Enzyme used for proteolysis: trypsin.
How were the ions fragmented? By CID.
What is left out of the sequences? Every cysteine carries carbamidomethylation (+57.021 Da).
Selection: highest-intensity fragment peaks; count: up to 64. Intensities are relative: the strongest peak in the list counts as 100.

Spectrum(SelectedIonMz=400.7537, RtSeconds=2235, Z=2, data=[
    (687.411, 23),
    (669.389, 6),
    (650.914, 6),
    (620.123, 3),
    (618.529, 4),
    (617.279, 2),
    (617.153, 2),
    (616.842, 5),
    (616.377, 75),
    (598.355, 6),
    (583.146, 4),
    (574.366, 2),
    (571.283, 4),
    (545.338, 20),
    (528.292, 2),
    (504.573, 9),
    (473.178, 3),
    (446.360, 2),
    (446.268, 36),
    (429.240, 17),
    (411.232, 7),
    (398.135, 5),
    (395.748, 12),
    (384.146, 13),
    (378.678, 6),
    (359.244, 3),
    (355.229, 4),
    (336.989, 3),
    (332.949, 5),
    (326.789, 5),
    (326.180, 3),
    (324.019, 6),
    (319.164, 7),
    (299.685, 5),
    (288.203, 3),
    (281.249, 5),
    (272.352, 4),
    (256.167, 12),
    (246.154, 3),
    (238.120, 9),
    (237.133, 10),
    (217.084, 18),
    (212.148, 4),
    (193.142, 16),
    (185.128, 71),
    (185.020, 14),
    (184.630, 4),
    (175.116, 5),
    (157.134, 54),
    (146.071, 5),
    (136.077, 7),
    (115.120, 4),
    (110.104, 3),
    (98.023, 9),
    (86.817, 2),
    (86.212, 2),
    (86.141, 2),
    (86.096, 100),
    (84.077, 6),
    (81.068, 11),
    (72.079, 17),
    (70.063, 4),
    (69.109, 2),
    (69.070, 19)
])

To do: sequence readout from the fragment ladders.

Precursor: m/z 400.7537; charge: 2+; neutral mass: 799.493 Da.

With water plus a proton (19.018) as the starting point, the y ladder from the C-terminus reads:
y1 175.116: +156.098 = R
y2 288.203: +113.087 = L/I
y4 446.268: +158.065 = perhaps A + S, or G + T (order unknown)
y5 545.338: +99.070 = V
y6 616.377: +71.039 = A
y7 687.411: +71.034 = A
What remains between the final y ion and the whole peptide (MH+)? 113.09 = L/I

The b-ion series, read from the N-terminus, with a start of 1.007 (one proton):
b2 185.128: +184.121 = perhaps A + L/I (order unknown)
b3 256.167: +71.039 = A
b4 355.229: +99.062 = V

Result: LAAV{158.065}LR, incomplete where a mass is shown. L = Leu or Ile.

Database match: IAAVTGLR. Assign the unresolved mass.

158.065 Da is TG, whose residues add up to 158.069.
Its calculated mass is 799.492 Da, and the precursor gives 799.493.

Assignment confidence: 99%
Marked peaks:
m/z 72.079: imm. V
m/z 86.096: imm. L/I
m/z 157.134: a2+
m/z 175.116: y1+
m/z 185.128: b2+
m/z 256.167: b3+
m/z 288.203: y2+
m/z 299.685: y6-H2O++
m/z 355.229: b4+
m/z 429.240: y4-NH3+
m/z 446.268: y4+
m/z 545.338: y5+
m/z 616.377: y6+
m/z 687.411: y7+